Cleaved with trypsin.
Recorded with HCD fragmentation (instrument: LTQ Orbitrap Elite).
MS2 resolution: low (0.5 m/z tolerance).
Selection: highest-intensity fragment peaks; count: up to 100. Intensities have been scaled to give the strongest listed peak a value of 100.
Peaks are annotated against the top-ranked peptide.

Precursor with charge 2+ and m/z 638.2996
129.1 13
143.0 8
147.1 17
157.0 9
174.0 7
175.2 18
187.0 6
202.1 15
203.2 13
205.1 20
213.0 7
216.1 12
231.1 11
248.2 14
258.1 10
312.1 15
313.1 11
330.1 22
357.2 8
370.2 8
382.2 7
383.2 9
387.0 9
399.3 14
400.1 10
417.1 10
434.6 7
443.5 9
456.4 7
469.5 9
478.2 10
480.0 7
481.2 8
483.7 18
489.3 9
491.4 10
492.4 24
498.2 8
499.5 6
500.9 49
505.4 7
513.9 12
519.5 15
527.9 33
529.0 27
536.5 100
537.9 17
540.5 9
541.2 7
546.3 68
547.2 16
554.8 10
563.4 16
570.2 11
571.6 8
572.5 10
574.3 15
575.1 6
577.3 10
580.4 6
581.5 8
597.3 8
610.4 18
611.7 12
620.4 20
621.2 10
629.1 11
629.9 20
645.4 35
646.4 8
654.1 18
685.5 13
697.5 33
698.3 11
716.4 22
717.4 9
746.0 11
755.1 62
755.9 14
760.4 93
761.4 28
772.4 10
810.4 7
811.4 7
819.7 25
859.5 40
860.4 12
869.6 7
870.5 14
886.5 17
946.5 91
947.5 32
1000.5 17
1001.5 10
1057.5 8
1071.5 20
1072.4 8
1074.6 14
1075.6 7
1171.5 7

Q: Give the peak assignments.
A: 175.2 -> y1, 489.3 -> y4, 546.3 -> y5, 645.4 -> y6, 760.4 -> y7, 859.5 -> y8, 946.5 -> y9, 1074.6 -> y10, 537.9 -> y10^2+, 581.5 -> y11^2+, 202.1 -> b2, 330.1 -> b3, 417.1 -> b4, 357.2 -> y3-H2O, 1057.5 -> y10-NH3, 312.1 -> b3-H2O, 399.3 -> b4-H2O, 498.2 -> b5-H2O, 174.0 -> a2, 547.2 -> y5 13C, 646.4 -> y6 13C, 761.4 -> y7 13C, 860.4 -> y8 13C, 947.5 -> y9 13C, 1075.6 -> y10 13C

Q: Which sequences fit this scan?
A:
1. NSQSVDVGNAER | 99%

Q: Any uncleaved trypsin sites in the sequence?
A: No missed cleavages.

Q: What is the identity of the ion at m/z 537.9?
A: m/z 537.9 corresponds to y10^2+, i.e. the last 10 residues (QSVDVGNAER), charge 2+.

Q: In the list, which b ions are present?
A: b2, b3 and b4.